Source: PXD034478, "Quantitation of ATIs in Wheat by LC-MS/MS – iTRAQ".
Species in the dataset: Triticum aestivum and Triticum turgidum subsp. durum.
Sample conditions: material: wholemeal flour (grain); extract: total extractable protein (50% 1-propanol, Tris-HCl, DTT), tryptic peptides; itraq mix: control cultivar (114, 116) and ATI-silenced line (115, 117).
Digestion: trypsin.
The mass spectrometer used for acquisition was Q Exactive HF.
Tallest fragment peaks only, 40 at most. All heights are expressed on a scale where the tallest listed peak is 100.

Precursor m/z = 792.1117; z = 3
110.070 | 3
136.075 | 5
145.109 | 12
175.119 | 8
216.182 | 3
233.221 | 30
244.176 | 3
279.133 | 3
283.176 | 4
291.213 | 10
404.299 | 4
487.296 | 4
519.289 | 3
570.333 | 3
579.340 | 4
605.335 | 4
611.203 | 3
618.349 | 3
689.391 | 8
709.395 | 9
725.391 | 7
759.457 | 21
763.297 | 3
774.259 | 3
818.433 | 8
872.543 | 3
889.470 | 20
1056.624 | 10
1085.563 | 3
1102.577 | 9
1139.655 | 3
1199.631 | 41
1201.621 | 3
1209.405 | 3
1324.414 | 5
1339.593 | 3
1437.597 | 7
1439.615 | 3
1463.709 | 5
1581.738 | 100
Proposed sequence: [iTRAQ4plex]-NK[iTRAQ4plex]LDLTTTPGGVAEAVTTAAR, 99%
Modifications: an iTRAQ 4-plex tag on the N-terminus and an iTRAQ 4-plex tag on K2
Monoisotopic mass: 2373.3107 Da
Precursor mass error: +1.1 ppm
Matched intensity: 41%
Bonds covered: 11 of 20
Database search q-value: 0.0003
Observed mass: 2373.313 Da
Order not shown by the fragments: N1-D4, G10-V12, T17-A20
Annotation:
mz,ion
145.11,whole tag
175.12,y1
487.30,b6²⁺
519.29,y5
579.34,b8-H2O²⁺
618.35,y6
689.39,y7
759.46,b4
818.43,y8
872.54,b5
889.47,y9
1056.62,b7-H2O
1085.56,y12-NH3
1102.58,y12
1199.63,y13